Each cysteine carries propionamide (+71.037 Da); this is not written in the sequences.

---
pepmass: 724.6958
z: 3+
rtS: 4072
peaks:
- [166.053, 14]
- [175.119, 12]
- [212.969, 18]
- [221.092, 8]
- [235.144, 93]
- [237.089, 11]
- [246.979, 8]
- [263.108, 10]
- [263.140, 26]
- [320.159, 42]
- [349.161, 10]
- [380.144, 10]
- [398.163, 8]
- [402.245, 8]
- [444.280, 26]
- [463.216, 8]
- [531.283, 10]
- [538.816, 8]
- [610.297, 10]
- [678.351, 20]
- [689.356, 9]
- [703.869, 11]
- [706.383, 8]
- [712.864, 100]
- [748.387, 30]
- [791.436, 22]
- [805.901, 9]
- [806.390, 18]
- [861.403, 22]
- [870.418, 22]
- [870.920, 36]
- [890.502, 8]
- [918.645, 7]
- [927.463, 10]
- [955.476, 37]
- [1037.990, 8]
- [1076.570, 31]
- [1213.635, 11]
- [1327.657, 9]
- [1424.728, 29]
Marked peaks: 175.119 [y1 +R], 402.245 [y3 +QV], 531.283 [y4 +E], 678.351 [y5 +F], 791.436 [y6 +L], 890.502 [y7 +V], 1076.570 [y9 +GE], 1213.635 [y10 +H], 1327.657 [y12 +GG], 1424.728 [y13 +P], 712.864 [y13++], 748.387 [y14++ +A], 805.901 [y15++ +D], 870.418 [y16++ +E], 955.476 [y18++ +GL], 263.140 [b2 +VY], 320.159 [b3 +G], 703.869 [y13-H2O++], 861.403 [y16-H2O++], 235.144 [a2], 221.092 [internal-YG], 349.161 [internal-PGGH], 463.216 [internal-YGLE], 870.920 [y16++ 13C]
Sequence: VYGLEDAPGGHGEVLFEQVR
Posterior probability: 99%
Modified residues: none
Molecular formula: C97H146N26O31
Calculated monoisotopic mass: 2171.0647 Da
Precursor mass error: +0.4 ppm
Explained intensity: 77%
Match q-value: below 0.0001
Protein: Acyl-CoA dehydrogenase family member 11 (ACAD10, A0A3Q1M516)
Observed mass: 2171.066 Da
Order taken from the database: V1-Y2, G12-E13, Q18-V19

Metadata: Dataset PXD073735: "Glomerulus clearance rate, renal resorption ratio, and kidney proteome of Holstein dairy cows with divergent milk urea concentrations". Source species: Bos taurus. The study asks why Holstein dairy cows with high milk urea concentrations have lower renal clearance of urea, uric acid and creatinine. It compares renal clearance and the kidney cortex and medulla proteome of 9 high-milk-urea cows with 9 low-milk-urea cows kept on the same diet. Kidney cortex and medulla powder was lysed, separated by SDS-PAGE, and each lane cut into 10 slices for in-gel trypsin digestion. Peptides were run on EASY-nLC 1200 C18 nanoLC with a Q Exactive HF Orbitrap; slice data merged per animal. Conditions of this sample: strain: German Holstein; material: kidney cortex and medulla; medium: total mixed ration, 15% crude protein. enzyme=trypsin. The instrument used was Q Exactive HF.